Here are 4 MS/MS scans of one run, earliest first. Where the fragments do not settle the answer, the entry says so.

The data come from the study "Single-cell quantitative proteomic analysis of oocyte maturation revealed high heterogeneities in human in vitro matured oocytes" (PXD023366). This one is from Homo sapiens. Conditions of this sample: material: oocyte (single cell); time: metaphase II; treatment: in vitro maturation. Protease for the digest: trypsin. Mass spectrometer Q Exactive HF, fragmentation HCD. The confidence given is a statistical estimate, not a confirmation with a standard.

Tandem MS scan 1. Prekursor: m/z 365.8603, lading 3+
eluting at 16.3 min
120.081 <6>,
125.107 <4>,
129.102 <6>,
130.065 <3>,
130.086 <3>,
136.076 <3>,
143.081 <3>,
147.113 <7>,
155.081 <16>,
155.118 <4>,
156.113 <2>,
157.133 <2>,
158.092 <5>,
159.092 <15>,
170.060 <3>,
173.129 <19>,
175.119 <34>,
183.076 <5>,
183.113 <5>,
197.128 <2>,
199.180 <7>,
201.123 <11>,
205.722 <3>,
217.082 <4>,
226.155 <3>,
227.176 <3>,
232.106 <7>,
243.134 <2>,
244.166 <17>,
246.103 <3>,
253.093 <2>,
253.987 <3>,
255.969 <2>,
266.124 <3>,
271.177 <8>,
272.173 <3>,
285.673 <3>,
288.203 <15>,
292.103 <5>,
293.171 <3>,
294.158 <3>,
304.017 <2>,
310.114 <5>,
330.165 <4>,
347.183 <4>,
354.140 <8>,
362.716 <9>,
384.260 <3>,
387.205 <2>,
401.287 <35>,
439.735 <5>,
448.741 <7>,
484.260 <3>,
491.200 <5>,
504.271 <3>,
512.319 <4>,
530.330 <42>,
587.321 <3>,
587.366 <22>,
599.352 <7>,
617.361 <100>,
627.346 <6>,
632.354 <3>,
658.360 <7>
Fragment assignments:
y1+: 175.119
y2+: 288.203
y3+: 401.287
y4+: 587.366
y5++: 362.716
y7++: 448.741
y8++: 484.260
y1-NH3+: 158.092
y2-NH3+: 271.177
y3-NH3+: 384.260
y4-NH3++: 285.673
y7-H2O++: 439.735
b2-NH3+: 183.076
b4-H2O+: 354.140
b5-H2O+: 491.200
b5-H2O++: 246.103
internal-GDH: 310.114
imm. W: 159.092
Plausible peptides:
#1 QAGDHWLIR 99%
Theoretical neutral mass: 1094.5621 Da
Share of listed intensity explained: 35%
Bonds covered: 7 of 8
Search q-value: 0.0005
Protein: Major vault protein (MVP, Q14764)
Termini: one end was not made by the enzyme

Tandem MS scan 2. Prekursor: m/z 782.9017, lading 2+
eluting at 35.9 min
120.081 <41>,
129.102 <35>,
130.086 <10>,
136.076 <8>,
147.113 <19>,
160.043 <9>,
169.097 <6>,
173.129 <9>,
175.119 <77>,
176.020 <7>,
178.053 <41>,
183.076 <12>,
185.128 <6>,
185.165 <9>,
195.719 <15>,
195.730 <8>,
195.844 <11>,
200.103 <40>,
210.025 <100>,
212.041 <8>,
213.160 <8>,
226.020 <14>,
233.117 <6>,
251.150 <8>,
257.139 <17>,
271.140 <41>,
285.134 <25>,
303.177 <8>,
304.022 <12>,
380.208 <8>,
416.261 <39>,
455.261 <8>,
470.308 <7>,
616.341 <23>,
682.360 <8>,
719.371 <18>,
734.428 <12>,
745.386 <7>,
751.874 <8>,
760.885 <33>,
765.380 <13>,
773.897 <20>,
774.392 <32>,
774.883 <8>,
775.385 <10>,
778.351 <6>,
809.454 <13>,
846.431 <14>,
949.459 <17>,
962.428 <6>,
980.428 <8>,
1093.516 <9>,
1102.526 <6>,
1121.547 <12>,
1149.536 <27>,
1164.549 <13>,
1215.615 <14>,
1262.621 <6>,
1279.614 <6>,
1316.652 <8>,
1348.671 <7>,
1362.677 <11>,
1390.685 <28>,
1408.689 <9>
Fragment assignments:
y1+: 175.119
y2+: 303.177
y3+: 416.261
y5+: 616.341
y6+: 745.386
y7+: 846.431
b2+: 200.103
b3+: 271.140
b5+: 455.261
b7+: 719.371
b9+: 949.459
b11+: 1149.536
b12+: 1262.621
b13+: 1390.685
y8-NH3+: 980.428
y9-NH3+: 1093.516
y10-NH3+: 1164.549
y12-NH3+: 1348.671
b2-NH3+: 183.076
a11+: 1121.547
precursor-H2O++: 773.897
precursor-NH3++: 774.392
internal-AL: 185.128
Plausible peptides:
#1 AQALAIETEAELQR with a sodium ion in place of a proton (+21.982 Da) (unlocalised) 90%
Protein: Major vault protein (MVP, Q14764)

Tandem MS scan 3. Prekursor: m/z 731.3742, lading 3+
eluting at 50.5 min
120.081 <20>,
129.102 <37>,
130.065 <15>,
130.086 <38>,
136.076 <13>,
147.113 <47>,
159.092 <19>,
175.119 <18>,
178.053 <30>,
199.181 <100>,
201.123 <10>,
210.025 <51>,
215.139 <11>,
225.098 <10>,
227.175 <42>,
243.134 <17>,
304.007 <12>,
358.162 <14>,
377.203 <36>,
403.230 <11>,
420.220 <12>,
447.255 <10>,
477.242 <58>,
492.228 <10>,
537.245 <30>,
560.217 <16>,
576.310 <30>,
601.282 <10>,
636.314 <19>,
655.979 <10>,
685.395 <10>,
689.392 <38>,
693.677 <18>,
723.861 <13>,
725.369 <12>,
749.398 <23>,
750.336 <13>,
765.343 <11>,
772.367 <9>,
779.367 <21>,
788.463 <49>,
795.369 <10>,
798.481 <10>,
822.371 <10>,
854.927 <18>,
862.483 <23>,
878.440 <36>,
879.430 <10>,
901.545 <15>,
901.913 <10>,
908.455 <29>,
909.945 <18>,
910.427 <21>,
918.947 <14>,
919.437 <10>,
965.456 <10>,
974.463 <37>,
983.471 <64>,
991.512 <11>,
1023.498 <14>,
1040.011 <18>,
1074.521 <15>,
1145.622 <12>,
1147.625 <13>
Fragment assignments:
y1+: 147.113
y3+: 377.203
y4+: 492.228
y15++: 918.947
y16++: 983.471
y16+++: 655.979
y17++: 1040.011
y17+++: 693.677
b2+: 227.175
b15++: 908.455
b17++: 1023.498
y1-H2O+: 129.102
y1-NH3+: 130.086
y15-H2O++: 909.945
y15-NH3++: 910.427
y16-H2O++: 974.463
a2+: 199.181
precursor-H2O+++: 725.369
Plausible peptides:
#1 LLEEIEEKNPQLIIDTEK and a potassium ion in place of a proton (+37.956 Da), position not fixed by the fragments 40%

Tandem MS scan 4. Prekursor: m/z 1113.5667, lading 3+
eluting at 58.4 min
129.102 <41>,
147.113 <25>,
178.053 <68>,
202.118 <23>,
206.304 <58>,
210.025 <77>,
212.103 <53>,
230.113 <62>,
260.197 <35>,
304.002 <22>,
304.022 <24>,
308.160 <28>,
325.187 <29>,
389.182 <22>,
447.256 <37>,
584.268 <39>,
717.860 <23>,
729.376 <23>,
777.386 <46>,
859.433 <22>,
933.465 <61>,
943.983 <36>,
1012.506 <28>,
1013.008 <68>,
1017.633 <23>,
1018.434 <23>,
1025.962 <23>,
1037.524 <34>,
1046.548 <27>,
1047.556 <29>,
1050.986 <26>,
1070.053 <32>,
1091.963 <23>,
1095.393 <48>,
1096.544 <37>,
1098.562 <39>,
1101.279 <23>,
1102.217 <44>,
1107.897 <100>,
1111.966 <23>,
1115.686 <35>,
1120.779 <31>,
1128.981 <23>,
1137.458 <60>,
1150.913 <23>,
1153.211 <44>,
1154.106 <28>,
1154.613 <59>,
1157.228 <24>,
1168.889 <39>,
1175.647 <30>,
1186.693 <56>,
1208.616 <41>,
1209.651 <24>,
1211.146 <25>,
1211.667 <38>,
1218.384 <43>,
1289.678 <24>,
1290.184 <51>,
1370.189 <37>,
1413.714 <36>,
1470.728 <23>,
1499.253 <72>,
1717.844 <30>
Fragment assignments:
y1+: 147.113
y2+: 260.197
y7+: 729.376
y9+: 933.465
y10+: 1046.548
y12+: 1289.678
y18++: 943.983
y19++: 1012.506
y22++: 1154.106
b2+: 230.113
b26++: 1370.189
y1-H2O+: 129.102
b2-H2O+: 212.103
b3-H2O+: 325.187
b6-NH3+: 584.268
b14-H2O++: 717.860
a2+: 202.118
precursor-NH3+++: 1107.897
y10+ 13C: 1047.556
y22++ 13C: 1154.613
Plausible peptides:
#1 QTIGNSC(cam)GTIGLIHAVANNQDKLGFED(-h2o)GSVLK 20%
#2 QTIGNSC(cam)GTIGLIHAVANNQDKLGFE(-h2o)DGSVLK 10%
#3 QTIGNSC(cam)GTIGLIHAVANNQDKLGFEDGS(-h2o)VLK 10%
Localization is not certain.